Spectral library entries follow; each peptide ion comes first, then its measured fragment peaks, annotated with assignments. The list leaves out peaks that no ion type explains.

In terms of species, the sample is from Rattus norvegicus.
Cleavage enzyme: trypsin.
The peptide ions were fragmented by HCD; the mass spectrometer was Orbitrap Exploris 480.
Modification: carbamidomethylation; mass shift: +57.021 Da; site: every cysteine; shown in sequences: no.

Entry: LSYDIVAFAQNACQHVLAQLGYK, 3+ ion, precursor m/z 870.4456
120.081[44] immonium F
129.101[27] y1-H2O
136.076[100] immonium Y
201.124[40] b2
366.130[66] int. SYD
367.198[34] y3
461.205[37] b4-H2O
479.212[67] b4
480.289[34] y4
592.303[28] b5
679.373[49] y6
751.393[35] y13²⁺
792.461[66] y7
850.939[51] y15²⁺
924.468[68] y16²⁺
959.986[77] y17²⁺
1009.522[61] y18²⁺
Certainty: almost certain, 99%

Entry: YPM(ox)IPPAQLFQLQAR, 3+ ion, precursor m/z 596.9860
120.081[27] immonium F
175.118[9] y1
276.136[15] int. FQ
358.182[16] int. PM(ox)I
374.216[18] y3
389.217[8] int. QLF
394.210[13] int. PPAQ
487.300[58] y4
521.243[60] b4
615.358[100] y5
618.295[35] b5
745.391[10] y6-NH3
762.424[97] y6
786.381[42] b7
875.508[43] y7
914.445[57] b8
Certainty: almost certain, 98%

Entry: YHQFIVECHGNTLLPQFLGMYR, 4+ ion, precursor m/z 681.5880
120.081[31] immonium F
136.076[12] immonium Y
226.119[32] int. PQ
273.134[7] a2
301.130[46] b2
373.187[11] int. PQF
429.190[31] b3
497.751[10] y8-NH3²⁺
506.258[24] y8²⁺
526.245[93] y4
576.261[12] b4
639.326[60] y5
689.339[14] b5
693.303[14] b11²⁺
693.810[24] b11²⁺ M+1
734.820[45] b12-H2O²⁺
743.832[44] b12²⁺
786.391[100] y6
791.369[22] b13-H2O²⁺
800.371[17] b13²⁺
856.918[31] b14²⁺
897.440[13] y7-NH3
914.455[35] y7
1011.509[57] y8
Certainty: almost certain, 99%

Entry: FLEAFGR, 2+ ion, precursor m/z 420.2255
120.080[37] immonium F
175.119[11] y1
233.164[29] a2
450.246[28] y4
561.277[12] y5-H2O
579.287[100] y5
692.372[30] y6
Certainty: almost certain, 98%

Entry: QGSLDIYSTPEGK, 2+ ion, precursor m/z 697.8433
129.102[35] y1-H2O
186.088[9] b2
201.123[14] int. SL
204.134[24] y2
227.101[8] int. PE
229.119[8] int. LD
315.167[8] y3-H2O
316.152[8] y3-NH3
369.181[15] b4-NH3
430.229[100] y4
483.223[25] b5-H2O
484.203[51] b5-NH3
531.276[15] y5
596.303[8] b6-H2O
597.288[11] b6-NH3
618.306[38] y6
688.836[29] precursor-H2O²⁺
781.375[72] y7
894.452[27] y8
947.445[9] b9-H2O
1009.477[31] y9
1122.574[9] y10
1173.549[9] b11-H2O
Certainty: almost certain, 99%